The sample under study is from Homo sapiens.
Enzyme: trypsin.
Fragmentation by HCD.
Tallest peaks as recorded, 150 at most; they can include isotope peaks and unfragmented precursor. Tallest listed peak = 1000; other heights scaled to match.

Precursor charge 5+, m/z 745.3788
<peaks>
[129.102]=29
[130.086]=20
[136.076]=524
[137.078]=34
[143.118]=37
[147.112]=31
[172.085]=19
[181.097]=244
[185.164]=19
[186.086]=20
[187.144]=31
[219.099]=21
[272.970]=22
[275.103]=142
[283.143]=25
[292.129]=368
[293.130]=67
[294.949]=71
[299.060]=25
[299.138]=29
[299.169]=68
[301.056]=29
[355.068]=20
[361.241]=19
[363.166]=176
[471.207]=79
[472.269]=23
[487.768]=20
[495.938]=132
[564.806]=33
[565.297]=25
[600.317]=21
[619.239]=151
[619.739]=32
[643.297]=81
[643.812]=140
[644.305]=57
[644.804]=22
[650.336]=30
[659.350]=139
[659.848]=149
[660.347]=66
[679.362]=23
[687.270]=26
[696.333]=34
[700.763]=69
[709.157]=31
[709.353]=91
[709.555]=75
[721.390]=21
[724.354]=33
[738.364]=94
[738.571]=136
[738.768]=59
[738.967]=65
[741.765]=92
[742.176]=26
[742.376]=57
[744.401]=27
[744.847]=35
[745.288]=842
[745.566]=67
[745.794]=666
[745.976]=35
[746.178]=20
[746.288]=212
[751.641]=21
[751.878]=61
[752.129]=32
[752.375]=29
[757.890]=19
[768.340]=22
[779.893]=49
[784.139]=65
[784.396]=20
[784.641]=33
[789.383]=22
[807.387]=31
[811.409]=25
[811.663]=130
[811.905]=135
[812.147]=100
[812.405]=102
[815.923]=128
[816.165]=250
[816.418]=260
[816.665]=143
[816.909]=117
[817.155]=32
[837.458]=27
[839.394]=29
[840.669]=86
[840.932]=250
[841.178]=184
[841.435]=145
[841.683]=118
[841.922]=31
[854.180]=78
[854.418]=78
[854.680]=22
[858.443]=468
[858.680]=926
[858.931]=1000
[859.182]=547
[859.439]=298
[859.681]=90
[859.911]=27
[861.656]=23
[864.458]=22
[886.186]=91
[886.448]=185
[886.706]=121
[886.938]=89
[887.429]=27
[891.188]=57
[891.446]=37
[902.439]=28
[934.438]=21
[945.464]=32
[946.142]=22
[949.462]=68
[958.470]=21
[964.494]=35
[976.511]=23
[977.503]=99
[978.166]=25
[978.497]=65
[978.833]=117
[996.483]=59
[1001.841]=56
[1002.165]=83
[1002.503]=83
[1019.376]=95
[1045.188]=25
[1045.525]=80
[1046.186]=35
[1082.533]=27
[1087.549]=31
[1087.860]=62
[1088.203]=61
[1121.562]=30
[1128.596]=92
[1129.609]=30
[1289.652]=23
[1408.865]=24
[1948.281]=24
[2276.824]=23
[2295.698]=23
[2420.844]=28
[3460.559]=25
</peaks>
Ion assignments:
147.112  y_1
361.241  y_3
837.458  y_7
487.768  y_8^2
1128.596  y_10
564.806  y_10^2
721.390  y_13^2
978.166  y_25^3
1001.841  y_26^3
1087.549  y_28^3
292.129  b_2
363.166  b_3
709.353  b_12^2
129.102  y_1-18
130.086  y_1-17
472.269  y_4-18
275.103  b_2-17
741.765  precursor-17^5
136.076  imm(Y)
137.078  imm(Y) 13C
293.130  b_2 13C
978.497  y_25^3 13C
978.833  y_25^3 13C2
1129.609  y_10 13C
Putative IDs:
  YQAVQEAVEDRQQHLENELKGQPGHAYLETLK picked at isotope +1 (0.85)
Modified residues: none
Molecular formula: C162H253N47O54
Calculated mass: 3720.8496 Da
Explained intensity: 15%
Bond coverage: 12 of 31
Protein match: Utrophin (UTRN, P46939)
Protein positions: 886-917
Taxon: Homo sapiens
Stretches of unproven order: Y1-Q2, Q5-E6, V8-Q12, Q13-L19, K20-Q22, P23-G24, A26-E29, T30-L31